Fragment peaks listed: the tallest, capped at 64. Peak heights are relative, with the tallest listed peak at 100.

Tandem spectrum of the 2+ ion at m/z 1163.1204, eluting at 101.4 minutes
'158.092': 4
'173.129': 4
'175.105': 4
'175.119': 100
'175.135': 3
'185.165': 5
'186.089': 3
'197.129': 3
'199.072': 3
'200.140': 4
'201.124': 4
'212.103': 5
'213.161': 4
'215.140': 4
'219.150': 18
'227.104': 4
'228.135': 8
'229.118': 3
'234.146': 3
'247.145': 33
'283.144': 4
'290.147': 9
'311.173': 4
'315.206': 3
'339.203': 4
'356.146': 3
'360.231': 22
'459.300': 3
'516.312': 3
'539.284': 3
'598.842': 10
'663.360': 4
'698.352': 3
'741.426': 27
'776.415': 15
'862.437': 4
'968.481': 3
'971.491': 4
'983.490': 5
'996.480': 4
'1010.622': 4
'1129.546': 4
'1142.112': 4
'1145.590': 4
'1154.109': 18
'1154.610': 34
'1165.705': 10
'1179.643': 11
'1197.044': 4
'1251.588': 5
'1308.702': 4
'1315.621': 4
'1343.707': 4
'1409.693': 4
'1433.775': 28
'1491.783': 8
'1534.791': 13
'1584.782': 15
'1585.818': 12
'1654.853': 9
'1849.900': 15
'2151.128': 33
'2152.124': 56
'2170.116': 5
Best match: FVLVGSGNPEEGELRPQLLDR
Est. probability: 99%
Mods: none
Theoretical neutral mass: 2324.2125 Da
Mass error: +5.9 ppm
Backbone bonds with an ion: 11 of 20
Labelled peaks:
158.092: y1-NH3
175.119: y1
185.165: internal VL-CO
201.124: internal LD-CO
212.103: internal NP
213.161: internal VL
219.150: a2
227.104: internal PE
229.118: internal LD
247.145: b2
290.147: y2
339.203: internal PQL
356.146: internal PEE
360.231: b3
459.300: b4
516.312: b5
598.842: y10++
663.360: y11++
741.426: y6
776.415: y13++
983.490: y18++
1010.622: y8
1129.546: b11
1154.109: p-H2O++
1154.610: p-NH3++
1179.643: y10-NH3
1308.702: y11-NH3
1315.621: b13
1534.791: y13-NH3
1584.782: b15
1849.900: y17-NH3
2151.128: b20
2152.124: b20 isotope

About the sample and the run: Peptides were produced with trypsin as the protease. Instrument | Q Exactive.